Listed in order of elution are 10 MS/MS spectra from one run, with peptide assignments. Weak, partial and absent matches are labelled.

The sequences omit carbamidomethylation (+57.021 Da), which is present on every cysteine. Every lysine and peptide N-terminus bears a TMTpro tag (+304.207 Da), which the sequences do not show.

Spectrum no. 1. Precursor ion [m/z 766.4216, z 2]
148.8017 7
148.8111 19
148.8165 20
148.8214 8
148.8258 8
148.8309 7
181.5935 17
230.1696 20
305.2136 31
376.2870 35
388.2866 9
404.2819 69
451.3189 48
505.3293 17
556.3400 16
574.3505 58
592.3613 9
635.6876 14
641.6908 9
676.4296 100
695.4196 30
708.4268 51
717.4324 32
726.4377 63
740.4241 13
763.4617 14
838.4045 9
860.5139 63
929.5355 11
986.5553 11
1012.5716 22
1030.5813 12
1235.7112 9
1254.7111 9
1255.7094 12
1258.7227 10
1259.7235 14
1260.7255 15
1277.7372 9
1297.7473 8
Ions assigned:
  451.3189 y1 +K
  676.4296 y3 +PQ
  763.4617 y4 +S
  860.5139 y5 +P
  404.2819 b1 +V
  505.3293 b2 +T
  929.5355 y6-H3PO4
  1030.5813 y7-H3PO4
  574.3505 b3-H3PO4
  838.4045 b5-H2O
  376.2870 a1
  717.4324 precursor-H3PO4++
  305.2136 intact tag
Possible sequences:
- VTS(ph)PSPQK 99%

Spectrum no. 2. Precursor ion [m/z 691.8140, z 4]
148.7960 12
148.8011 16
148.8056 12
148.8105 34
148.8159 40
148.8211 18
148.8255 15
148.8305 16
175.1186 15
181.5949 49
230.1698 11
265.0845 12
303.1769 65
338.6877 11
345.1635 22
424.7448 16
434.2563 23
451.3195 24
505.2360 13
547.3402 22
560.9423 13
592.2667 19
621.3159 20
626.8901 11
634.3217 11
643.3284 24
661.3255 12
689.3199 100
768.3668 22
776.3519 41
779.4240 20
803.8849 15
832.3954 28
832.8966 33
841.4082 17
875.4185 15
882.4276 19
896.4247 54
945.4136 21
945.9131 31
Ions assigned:
  175.1186 y1 +R
  303.1769 y2 +Q
  505.2360 y4 +SD
  592.2667 y5 +S
  689.3199 y6 +P
  345.1635 y6++
  776.3519 y7 +S
  875.4185 y8 +V
  434.2563 b1 +E
  547.3402 b2 +L
  945.4136 b14++
  779.4240 b4-H3PO4
  768.3668 b11-H3PO4++
  803.8849 b12-H3PO4++
  832.3954 b13-H3PO4++
  896.4247 b14-H3PO4++
  832.8966 b13-H3PO4++ isotope
  945.9131 b14++ isotope
Possible sequences:
- ELYS(ph)PSGERDDAGQVSPSSDQR 95%

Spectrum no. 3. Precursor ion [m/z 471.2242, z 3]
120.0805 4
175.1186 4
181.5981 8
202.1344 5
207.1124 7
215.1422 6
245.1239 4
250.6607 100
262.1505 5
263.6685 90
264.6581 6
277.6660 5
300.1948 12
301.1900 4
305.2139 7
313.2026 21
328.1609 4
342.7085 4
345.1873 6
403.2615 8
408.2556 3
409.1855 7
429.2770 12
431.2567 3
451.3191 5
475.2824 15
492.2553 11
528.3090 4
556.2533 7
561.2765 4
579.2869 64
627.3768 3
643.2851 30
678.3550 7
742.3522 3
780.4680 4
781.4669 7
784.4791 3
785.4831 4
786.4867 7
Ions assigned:
  175.1186 y1 +R
  262.1505 y2 +S
  409.1855 y3 +M(ox)
  556.2533 y4 +F
  643.2851 y5 +S
  742.3522 y6 +V
  245.1239 y2-NH3
  345.1873 y3-CH4SO
  492.2553 y4-CH4SO
  579.2869 y5-CH4SO
  678.3550 y6-CH4SO
  475.2824 b2-H3PO4
  120.0805 imm F
  305.2139 intact tag
Possible sequences:
- TS(ph)PVSFM(ox)SR 85%
- T(ph)SPVSFM(ox)SR 10%

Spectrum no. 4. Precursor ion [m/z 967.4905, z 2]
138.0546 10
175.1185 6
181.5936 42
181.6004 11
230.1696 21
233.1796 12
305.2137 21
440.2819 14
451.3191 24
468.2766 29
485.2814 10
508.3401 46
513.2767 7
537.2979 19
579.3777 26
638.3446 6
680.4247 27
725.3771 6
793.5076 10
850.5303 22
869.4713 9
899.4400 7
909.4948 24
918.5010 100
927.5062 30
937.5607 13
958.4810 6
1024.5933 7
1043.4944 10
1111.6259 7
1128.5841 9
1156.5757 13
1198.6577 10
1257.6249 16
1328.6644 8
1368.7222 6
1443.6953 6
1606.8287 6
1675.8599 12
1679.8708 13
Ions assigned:
  451.3191 y1 +K
  508.3401 y2 +G
  579.3777 y3 +A
  680.4247 y4 +T
  793.5076 y5 +L
  850.5303 y6 +G
  937.5607 y7 +S
  1024.5933 y8 +S
  1111.6259 y9 +S
  1198.6577 y10 +S
  468.2766 b1 +Y
  1368.7222 y12-H3PO4
  537.2979 b2-H3PO4
  638.3446 b3-H3PO4
  725.3771 b4-H3PO4
  899.4400 b6-H3PO4
  1043.4944 b8-H3PO4
  1156.5757 b9-H3PO4
  1257.6249 b10-H3PO4
  1328.6644 b11-H3PO4
  440.2819 a1
  918.5010 precursor-H3PO4++
  958.4810 precursor-H2O++
  305.2137 intact tag
Possible sequences:
- YS(ph)TSSSSGLTAGK 90%
- YST(ph)SSSSGLTAGK 10%

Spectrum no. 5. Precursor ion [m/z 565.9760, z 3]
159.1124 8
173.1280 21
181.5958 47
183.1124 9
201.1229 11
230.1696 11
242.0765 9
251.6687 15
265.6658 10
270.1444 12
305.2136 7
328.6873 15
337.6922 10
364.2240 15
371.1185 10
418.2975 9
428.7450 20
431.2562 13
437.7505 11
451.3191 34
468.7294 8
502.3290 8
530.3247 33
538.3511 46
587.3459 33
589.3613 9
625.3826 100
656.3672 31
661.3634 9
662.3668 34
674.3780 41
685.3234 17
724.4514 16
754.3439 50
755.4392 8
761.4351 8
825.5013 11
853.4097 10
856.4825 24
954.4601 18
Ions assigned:
  451.3191 y1 +K
  538.3511 y2 +S
  625.3826 y3 +S
  724.4514 y4 +V
  825.5013 y5 +T
  685.3234 b4
  431.2562 b2-H3PO4
  530.3247 b3-H3PO4
  587.3459 b4-H3PO4
  674.3780 b5-H3PO4
  754.3439 b5-H2O
  853.4097 b6-H2O
  954.4601 b7-H2O
  173.1280 int VT-CO
  183.1124 int VT-H2O
  201.1229 int VT
  305.2136 intact tag
Possible sequences:
- GS(ph)VGSVTVSSK 99%

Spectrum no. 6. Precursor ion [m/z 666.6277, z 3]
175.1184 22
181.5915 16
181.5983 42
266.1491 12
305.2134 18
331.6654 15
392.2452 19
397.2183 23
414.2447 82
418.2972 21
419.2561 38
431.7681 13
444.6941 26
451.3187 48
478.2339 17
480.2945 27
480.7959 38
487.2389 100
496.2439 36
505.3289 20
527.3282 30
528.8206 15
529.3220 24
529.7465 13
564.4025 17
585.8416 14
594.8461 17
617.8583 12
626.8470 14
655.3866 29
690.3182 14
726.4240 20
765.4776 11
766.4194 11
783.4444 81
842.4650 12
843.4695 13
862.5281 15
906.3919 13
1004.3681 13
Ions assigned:
  175.1184 y1 +R
  414.2447 y4 +PAA
  527.3282 y5 +L
  655.3866 y6 +Q
  726.4240 y7 +A
  783.4444 y8 +G
  392.2452 b1 +S
  397.2183 y4-NH3
  766.4194 y8-NH3
  1004.3681 b6-H3PO4
  305.2134 intact tag
Possible sequences:
- SSS(ph)CES(ph)LGAQLPAAR 40%
- SS(ph)SCES(ph)LGAQLPAAR 35%
- SS(ph)S(ph)CESLGAQLPAAR 25%

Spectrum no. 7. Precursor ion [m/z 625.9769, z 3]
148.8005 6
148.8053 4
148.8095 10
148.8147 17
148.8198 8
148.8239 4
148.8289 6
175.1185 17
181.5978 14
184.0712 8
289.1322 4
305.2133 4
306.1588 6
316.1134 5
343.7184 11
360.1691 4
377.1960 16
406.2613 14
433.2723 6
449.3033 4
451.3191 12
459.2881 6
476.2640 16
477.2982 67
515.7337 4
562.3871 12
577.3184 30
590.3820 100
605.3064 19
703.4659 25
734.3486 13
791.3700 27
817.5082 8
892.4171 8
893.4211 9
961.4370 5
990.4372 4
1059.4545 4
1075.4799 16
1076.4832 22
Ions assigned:
  175.1185 y1 +R
  306.1588 y2 +M
  377.1960 y3 +A
  476.2640 y4 +V
  605.3064 y5 +E
  734.3486 y6 +E
  791.3700 y7 +G
  892.4171 y8 +T
  406.2613 b1 +T
  477.2982 b2 +A
  590.3820 b3 +L
  703.4659 b4 +I
  817.5082 b5 +N
  289.1322 y2-NH3
  360.1691 y3-NH3
  961.4370 y9-H3PO4
  1075.4799 y10-H3PO4
  459.2881 b2-H2O
  449.3033 a2
  562.3871 a3
  316.1134 int GEE
  305.2133 intact tag
  893.4211 y8 isotope
Possible sequences:
- TALINS(ph)TGEEVAMR 95%

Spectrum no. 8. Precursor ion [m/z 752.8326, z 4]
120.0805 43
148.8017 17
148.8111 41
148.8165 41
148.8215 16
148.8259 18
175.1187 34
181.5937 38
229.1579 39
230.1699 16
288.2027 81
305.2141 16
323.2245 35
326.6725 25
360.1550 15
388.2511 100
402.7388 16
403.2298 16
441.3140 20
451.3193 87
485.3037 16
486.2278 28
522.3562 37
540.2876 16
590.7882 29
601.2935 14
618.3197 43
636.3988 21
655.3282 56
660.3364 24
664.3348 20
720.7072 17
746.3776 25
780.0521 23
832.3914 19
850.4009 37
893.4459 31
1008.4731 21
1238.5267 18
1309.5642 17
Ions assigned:
  175.1187 y1 +R
  288.2027 y2 +L
  403.2298 y3 +D
  618.3197 y5 +NT
  746.3776 y6 +Q
  893.4459 y7 +F
  1008.4731 y8 +D
  1238.5267 y10 +DD
  1309.5642 y11 +A
  486.2278 b1 +T(ph)
  601.2935 y5-NH3
  485.3037 b2-H3PO4
  850.4009 b5-H3PO4
  120.0805 imm F
  305.2141 intact tag
Possible sequences:
- T(ph)PPST(ph)PPATANLSADDDFQNTDLR 60%
- T(ph)PPS(ph)TPPATANLSADDDFQNTDLR 30%

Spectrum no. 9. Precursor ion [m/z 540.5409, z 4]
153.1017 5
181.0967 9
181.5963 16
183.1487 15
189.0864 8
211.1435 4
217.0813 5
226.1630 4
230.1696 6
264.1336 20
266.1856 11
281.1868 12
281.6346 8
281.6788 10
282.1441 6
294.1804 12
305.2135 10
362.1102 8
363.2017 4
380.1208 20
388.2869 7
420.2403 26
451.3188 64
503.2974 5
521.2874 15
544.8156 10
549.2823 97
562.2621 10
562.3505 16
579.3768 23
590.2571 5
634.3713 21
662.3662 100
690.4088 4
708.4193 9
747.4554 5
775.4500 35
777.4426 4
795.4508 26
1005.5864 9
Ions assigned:
  451.3188 y1 +K
  226.1630 y1++
  579.3768 y2 +Q
  708.4193 y3 +E
  795.4508 y4 +S
  1005.5864 y6 +PI
  503.2974 y6++
  420.2403 b1 +D
  549.2823 b2 +E
  662.3662 b3 +I
  775.4500 b4 +L
  562.3505 y2-NH3
  281.6788 y2-NH3++
  690.4088 y3-H2O
  777.4426 y4-H2O
  544.8156 y7-H3PO4++
  521.2874 a2
  634.3713 a3
  747.4554 a4
  183.1487 int LP-CO
  189.0864 int SE-CO
  211.1435 int LP
  217.0813 int SE
  362.1102 int PTT(ph)-H2O
  380.1208 int PTT(ph)
  590.2571 int PTT(ph)PI
  305.2135 intact tag
Possible sequences:
- DEILPTT(ph)PISEQK 95%

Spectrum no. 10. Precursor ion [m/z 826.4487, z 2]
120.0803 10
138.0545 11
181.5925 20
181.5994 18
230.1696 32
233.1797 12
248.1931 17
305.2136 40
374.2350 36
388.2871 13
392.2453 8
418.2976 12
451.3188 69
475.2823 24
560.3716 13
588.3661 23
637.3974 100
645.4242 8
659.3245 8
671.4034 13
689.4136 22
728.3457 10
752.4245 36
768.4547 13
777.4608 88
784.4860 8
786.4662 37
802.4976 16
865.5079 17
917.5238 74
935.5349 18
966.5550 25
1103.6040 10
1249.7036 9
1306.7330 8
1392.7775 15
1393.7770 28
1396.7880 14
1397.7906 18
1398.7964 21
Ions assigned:
  451.3188 y1 +K
  637.3974 y2 +W
  752.4245 y3 +D
  865.5079 y4 +L
  966.5550 y5 +T
  392.2453 b1 +S
  475.2823 b2-H3PO4
  588.3661 b3-H3PO4
  689.4136 b4-H3PO4
  802.4976 b5-H3PO4
  917.5238 b6-H3PO4
  1103.6040 b7-H3PO4
  777.4608 precursor-H3PO4++
  305.2136 intact tag
Possible sequences:
- ST(ph)ITLDWK 65%
- S(ph)TITLDWK 35%

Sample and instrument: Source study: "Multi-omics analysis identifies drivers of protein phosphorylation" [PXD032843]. Taxonomy: Mus musculus. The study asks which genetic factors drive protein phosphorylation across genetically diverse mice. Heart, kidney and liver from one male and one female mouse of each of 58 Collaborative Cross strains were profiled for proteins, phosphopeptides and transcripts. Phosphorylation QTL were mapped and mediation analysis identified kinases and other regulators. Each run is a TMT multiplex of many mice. Sample conditions: strain: Collaborative Cross strains (mixed in multiplex); material: heart; treatment: fasted 6 hours; extract: Fe-NTA phosphopeptide enrichment; multiplexed samples: male and female mice of 58 Collaborative Cross strains plus pooled reference. The digesting enzyme was trypsin. Which fragmentation method? HCD.